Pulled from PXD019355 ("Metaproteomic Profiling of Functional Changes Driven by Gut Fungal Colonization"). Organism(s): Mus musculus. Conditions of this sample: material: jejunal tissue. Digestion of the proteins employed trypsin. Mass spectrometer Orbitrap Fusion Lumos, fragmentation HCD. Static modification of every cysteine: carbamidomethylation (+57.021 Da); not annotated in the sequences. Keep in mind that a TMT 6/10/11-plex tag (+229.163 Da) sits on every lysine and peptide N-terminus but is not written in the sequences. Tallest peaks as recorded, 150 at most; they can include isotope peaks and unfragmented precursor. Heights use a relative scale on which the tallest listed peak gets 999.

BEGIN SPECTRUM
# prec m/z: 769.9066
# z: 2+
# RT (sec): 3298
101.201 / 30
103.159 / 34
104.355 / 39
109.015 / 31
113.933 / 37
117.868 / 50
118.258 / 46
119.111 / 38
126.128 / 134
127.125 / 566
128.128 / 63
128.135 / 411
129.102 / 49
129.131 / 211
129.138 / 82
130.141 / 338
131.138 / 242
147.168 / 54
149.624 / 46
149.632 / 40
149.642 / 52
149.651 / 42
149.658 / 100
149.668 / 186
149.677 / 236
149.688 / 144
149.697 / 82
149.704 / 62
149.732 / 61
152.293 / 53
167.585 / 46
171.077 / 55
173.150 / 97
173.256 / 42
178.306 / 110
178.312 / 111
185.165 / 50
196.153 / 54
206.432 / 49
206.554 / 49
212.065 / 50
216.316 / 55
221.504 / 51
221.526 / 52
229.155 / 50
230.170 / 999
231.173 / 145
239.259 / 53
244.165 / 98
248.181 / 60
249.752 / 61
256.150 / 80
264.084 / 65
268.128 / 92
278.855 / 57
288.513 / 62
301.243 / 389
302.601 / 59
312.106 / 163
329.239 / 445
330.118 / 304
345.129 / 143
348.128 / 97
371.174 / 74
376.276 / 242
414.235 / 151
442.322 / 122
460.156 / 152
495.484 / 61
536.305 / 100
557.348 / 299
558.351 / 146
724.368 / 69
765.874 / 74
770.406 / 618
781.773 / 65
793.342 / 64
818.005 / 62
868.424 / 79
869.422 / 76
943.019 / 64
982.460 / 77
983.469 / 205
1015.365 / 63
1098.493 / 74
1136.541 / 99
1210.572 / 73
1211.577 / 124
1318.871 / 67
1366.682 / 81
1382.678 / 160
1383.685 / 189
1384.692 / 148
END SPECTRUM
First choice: VIDNGSGMCK
Estimated probability: 99%
Molecular formula: C58[13C]8H113N15[15N]2O20S2; Theoretical neutral mass: 1537.7998 Da; Matched intensity: 45%; Cleavages seen: 7 of 9; Protein: Actin, cytoplasmic 2 (Actg1, P63260); Residues: 9-18; Precursor neutral mass: 1537.799 Da; Cleavage: one end was not made by the enzyme; Residues the ladder does not order: G5-S6, G7-M8
Annotation: 376.276: y1 +K; 536.305: y2 +C; 724.368: y4 +GM; 868.424: y6 +GS; 982.460: y7 +N; 1210.572: y9 +ID; 329.239: b1 +V; 442.322: b2 +I; 557.348: b3 +D; 301.243: a1; 230.170: whole tag; 126.128: reporter ion; 127.125: reporter ion; 128.128: reporter ion; 128.135: reporter ion; 129.131: reporter ion; 129.138: reporter ion; 130.141: reporter ion; 131.138: reporter ion; 231.173: whole tag+i; 558.351: b3+i; 869.422: y6+i